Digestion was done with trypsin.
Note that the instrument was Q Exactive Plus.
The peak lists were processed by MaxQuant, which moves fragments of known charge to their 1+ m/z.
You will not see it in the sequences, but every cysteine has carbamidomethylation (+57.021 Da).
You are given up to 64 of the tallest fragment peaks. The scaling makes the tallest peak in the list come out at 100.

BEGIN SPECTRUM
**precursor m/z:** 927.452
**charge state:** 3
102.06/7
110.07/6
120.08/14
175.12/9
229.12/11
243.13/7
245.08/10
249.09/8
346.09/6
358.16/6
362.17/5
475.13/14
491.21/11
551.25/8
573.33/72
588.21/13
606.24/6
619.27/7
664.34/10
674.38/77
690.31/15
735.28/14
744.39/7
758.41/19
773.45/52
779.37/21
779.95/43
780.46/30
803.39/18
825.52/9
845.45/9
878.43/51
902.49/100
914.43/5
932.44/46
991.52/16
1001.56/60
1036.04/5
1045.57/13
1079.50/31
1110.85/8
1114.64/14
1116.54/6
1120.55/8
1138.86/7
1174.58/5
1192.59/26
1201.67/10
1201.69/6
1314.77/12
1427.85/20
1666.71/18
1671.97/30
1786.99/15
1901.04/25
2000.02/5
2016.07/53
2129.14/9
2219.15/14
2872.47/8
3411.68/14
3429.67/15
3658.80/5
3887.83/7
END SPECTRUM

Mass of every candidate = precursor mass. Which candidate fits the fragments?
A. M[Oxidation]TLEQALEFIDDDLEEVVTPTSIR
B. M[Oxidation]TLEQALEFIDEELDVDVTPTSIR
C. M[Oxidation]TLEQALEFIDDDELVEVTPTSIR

Answer: C
The matched b and y ions number 14 for A, 13 for B and 17 for C.

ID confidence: 0.90
Fragment ions: 102.06 is immonium E, 120.08 is immonium F, 175.12 is y1, 229.12 is internal ID, 243.13 is internal LE, 245.08 is internal DE, 249.09 is b2, 346.09 is internal DDD, 358.16 is internal DEL, 362.17 is b3, 475.13 is internal DDDE, 491.21 is b4, 573.33 is y5, 619.27 is b5, 674.38 is y6, 690.31 is b6, 773.45 is y7, 803.39 is b7, 902.49 is y8, 914.43 is b8-H2O, 932.44 is b8, 1001.56 is y9, 1079.50 is b9, 1114.64 is y10, 1174.58 is b10-H2O, 1192.59 is b10, 1666.71 is b14